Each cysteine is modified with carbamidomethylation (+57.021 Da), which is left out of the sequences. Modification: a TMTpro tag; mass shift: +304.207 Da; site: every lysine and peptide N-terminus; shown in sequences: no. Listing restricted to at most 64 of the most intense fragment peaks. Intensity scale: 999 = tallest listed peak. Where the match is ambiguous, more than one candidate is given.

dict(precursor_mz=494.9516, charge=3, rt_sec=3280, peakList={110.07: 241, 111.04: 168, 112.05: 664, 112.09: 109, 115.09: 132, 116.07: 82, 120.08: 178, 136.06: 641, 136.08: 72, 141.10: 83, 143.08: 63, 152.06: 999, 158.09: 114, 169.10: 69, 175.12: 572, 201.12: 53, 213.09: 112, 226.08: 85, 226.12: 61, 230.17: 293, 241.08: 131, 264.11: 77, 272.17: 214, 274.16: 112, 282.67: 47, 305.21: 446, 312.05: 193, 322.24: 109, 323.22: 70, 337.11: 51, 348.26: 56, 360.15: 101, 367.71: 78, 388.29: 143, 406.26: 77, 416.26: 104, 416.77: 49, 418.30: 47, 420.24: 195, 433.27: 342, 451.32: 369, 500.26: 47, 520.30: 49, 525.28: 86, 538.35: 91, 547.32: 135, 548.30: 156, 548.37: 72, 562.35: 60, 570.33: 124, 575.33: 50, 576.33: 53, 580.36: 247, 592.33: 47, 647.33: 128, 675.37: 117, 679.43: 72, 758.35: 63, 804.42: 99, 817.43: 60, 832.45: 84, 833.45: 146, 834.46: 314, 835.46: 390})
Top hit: QNQEVEK
ID confidence: very likely, 90%
Competing matches: -
Mods: only the fixed ones
Matched intensity: 18%
Cleavages seen: 6 of 6
Species: Homo sapiens
Neutral mass: 1481.833 Da
Stretches of unproven order: none
Peak labels: {"305.21": "cleaved tag", "451.32": "y1", "433.27": "b1", "580.36": "y2", "547.32": "b2", "675.37": "b3", "804.42": "b4", "679.43": "y3", "562.35": "y2-H2O"}

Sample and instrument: The material is from Homo sapiens. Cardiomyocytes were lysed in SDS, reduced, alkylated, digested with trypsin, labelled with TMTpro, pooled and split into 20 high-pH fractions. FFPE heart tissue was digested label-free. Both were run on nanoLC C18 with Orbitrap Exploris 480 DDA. Peptides were produced with trypsin as the protease. Tandem mass spectra were obtained on Orbitrap Exploris 480 by means of HCD fragmentation.